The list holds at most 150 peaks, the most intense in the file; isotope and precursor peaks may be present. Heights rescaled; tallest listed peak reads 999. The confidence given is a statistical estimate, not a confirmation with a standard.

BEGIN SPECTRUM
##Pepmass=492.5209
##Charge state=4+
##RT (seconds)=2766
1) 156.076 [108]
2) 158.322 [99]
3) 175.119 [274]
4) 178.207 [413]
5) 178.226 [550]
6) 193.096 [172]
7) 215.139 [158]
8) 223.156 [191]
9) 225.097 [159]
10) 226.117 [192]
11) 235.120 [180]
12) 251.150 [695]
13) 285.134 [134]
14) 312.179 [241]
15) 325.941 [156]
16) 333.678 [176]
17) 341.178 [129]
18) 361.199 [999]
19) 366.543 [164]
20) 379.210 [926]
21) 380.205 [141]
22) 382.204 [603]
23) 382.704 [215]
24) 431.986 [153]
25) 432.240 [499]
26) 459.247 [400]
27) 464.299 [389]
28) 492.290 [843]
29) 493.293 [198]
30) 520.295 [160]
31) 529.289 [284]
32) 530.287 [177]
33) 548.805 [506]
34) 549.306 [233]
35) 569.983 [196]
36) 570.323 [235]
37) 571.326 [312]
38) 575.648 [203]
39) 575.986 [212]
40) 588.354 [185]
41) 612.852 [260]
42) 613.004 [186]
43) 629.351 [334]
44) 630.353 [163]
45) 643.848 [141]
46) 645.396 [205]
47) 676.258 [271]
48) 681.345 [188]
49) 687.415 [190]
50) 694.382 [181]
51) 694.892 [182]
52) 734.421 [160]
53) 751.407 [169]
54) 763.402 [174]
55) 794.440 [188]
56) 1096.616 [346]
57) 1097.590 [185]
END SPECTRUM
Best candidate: LEHSLYKPQK(gg)GLFHR, almost certain
Mods: a diglycine remnant of ubiquitin on K10; Monoisotopic mass: 1966.0537 Da; Intensity explained: 24%; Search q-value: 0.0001; Species: Homo sapiens; Order taken from the database: L1-E2, S4-L5, P8-K10, G11-L12
Interpreted peaks:
ion	m/z
y1	175.119
a2	215.139
y2	312.179
y13++++	431.986
y3	459.247
y8++	548.805
y8++ iso1	549.306
y13+++	575.648
y13+++ iso1	575.986
y9++	612.852
y5	629.351
y5 iso1	630.353
y10++	694.382
y12++	794.440
y8	1096.616

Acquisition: Derived from Homo sapiens. Experimental condition: strain: HEK293T; material: cells; genotype: mysterin RING finger and ATPase mutant (H4014N/K2426A/K2775A) overexpression; extract: K-ε-GG ubiquitin remnant peptide enrichment. Proteins were subjected to digestion with trypsin. The spectra come from Orbitrap Fusion Lumos, and fragmentation was by HCD.